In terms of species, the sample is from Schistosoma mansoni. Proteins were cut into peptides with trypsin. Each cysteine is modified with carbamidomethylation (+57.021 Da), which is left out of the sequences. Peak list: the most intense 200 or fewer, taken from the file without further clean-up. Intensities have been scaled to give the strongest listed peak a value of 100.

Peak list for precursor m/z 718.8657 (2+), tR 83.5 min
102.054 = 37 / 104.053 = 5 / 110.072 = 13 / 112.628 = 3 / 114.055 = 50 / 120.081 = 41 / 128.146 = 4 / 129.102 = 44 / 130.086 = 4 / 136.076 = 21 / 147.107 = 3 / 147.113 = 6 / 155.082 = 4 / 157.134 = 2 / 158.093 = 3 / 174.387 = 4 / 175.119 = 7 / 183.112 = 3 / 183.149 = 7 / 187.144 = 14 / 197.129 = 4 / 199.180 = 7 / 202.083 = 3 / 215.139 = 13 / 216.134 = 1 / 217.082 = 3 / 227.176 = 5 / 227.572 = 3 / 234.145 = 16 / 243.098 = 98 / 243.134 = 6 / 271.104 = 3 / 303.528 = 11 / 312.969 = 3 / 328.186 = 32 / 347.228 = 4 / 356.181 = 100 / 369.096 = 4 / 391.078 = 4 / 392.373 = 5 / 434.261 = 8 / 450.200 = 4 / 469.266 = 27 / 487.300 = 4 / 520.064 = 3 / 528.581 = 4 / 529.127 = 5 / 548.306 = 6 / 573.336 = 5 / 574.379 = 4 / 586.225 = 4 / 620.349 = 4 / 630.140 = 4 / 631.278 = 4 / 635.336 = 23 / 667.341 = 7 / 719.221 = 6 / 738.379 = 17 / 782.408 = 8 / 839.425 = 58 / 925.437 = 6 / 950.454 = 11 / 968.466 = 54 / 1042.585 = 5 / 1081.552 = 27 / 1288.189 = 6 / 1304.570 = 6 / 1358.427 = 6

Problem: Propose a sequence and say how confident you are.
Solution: (ac)-AELLEGFSNSLSK, firm

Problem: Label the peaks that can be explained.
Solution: 102.054 is E immonium, 114.055 is b1, 120.081 is F immonium, 129.102 is y1-18, 130.086 is y1-17, 147.113 is y1, 199.180 is int. LL-28, 202.083 is int. SN, 215.139 is int. EL-28, 216.134 is y2-18, 227.176 is int. LL, 234.145 is y2, 243.098 is b2, 243.134 is int. EL, 328.186 is a3, 347.228 is y3, 356.181 is b3, 434.261 is y4, 469.266 is b4, 548.306 is y5, 635.336 is y6, 782.408 is y7, 839.425 is y8, 950.454 is y9-18, 968.466 is y9, 1081.552 is y10

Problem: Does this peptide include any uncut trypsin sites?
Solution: Count: 0.

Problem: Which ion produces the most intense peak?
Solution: The signal at m/z 356.181 corresponds to b3, namely the first 3 residues (AEL), charge 1+.

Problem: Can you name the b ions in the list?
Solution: b1, b2, b3 and b4.